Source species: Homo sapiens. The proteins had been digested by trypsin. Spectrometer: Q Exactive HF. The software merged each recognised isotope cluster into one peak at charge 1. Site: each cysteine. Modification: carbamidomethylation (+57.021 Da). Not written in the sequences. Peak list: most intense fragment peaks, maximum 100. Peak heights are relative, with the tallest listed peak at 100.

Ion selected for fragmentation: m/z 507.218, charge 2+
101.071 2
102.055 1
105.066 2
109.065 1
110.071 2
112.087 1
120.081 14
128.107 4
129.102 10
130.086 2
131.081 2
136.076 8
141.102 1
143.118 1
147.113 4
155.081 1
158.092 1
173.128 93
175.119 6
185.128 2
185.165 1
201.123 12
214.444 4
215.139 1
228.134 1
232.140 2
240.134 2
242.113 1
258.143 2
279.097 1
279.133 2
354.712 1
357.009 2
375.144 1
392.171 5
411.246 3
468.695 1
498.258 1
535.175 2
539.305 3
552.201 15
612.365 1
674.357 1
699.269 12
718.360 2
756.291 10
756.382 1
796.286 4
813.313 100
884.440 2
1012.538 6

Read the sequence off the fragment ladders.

The precursor ion (m/z 507.218, charge 2+) has a neutral mass of 1012.421 Da.

y-ion ladder, read starting at the C-terminus, from H2O plus a proton (19.018):
y1 175.119: +156.101 = R
y2 232.140: +57.021 = G
y3 392.171: +160.031 = C(+57.02)
y4 552.201: +160.030 = C(+57.02)
y5 699.269: +147.068 = F
y6 756.291: +57.022 = G
y7 813.313: +57.022 = G
Intact peptide (MH+) less the final y ion: 200.12 = a mass that would fit L/I + S, or T + V

b ions: N-terminus first, starting mass one proton (1.007):
b2 201.123: +200.116 = a mass that would fit L/I + S, or T + V
b3 258.143: +57.020 = G

From these steps alone: [200.116]GGFCCGR.

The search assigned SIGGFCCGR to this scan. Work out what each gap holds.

Gap 200.116 -> SI (200.116)
Total: 1012.422 Da calculated, 1012.421 Da from the precursor.

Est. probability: 99%
Matched peaks:
| m/z | ion |
|---|---|
| 175.119 | y1 +R |
| 232.140 | y2 +G |
| 392.171 | y3 +C |
| 552.201 | y4 +C |
| 699.269 | y5 +F |
| 756.291 | y6 +G |
| 813.313 | y7 +G |
| 201.123 | b2 +SI |
| 258.143 | b3 +G |
| 158.092 | y1-NH3 |
| 375.144 | y3-NH3 |
| 535.175 | y4-NH3 |
| 796.286 | y7-NH3 |
| 240.134 | b3-H2O |
| 173.128 | a2 |
| 228.134 | int. IGG |
| 112.087 | immonium R-NH3 |
| 120.081 | immonium F |